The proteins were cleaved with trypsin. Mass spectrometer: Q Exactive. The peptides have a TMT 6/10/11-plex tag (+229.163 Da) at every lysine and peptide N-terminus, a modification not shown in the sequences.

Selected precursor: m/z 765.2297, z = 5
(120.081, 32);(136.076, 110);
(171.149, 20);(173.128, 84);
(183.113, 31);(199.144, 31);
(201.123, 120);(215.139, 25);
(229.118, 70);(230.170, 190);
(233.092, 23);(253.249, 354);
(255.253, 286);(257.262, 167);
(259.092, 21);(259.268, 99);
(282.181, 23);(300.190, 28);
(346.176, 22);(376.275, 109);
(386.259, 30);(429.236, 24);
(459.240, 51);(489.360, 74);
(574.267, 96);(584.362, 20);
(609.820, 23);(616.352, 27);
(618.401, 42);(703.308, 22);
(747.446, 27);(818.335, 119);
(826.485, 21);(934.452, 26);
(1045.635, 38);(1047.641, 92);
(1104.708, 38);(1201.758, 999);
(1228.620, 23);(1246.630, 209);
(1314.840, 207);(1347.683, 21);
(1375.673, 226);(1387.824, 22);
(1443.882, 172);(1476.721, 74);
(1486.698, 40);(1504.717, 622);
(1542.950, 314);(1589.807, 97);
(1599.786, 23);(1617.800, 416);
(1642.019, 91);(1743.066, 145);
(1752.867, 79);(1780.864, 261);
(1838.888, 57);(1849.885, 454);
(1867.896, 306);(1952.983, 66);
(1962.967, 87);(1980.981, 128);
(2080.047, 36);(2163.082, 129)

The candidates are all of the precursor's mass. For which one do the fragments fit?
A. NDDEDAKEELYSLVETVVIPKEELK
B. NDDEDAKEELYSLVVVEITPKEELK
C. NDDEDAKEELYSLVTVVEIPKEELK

Selected: C, NDDEDAKEELYSLVTVVEIPKEELK. Matching b and y ions: 21 for A, 20 for B and 24 for C.

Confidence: 0.99
Fragment ions: y6 = 1201.758; b9 = 1504.717; b12-H2O = 1849.885; b10 = 1617.800; y9 = 1542.950; b12 = 1867.896; b11 = 1780.864; b8 = 1375.673; b7 = 1246.630; y7 = 1314.840; cleaved tag = 230.170; y8 = 1443.882; y11 = 1743.066; b15-H2O = 2163.082; b13 = 1980.981; int(SL) = 201.123; b5 = 818.335; immonium Y = 136.076; y1 = 376.275; a10 = 1589.807; b3 = 574.267; y10 = 1642.019; b13-H2O = 1962.967; int(SL-CO) = 173.128; a11 = 1752.867; y2 = 489.360; a9 = 1476.721; int(VE) = 229.118; a13 = 1952.983; b2 = 459.240; y3 = 618.401; b9-H2O = 1486.698; y5 = 1104.708; b14 = 2080.047; int(SL-H2O) = 183.113; int(VV) = 199.144; int(SLV) = 300.190; int(KEE) = 616.352; y4 = 747.446; b12^2 = 934.452; int(TVVE) = 429.236; b7-H2O = 1228.620; b10-H2O = 1599.786; int(SLV-H2O) = 282.181; b4 = 703.308; a8 = 1347.683; int(EE) = 259.092; int(PKEEL) = 826.485; int(PKE) = 584.362; int(VV-CO) = 171.149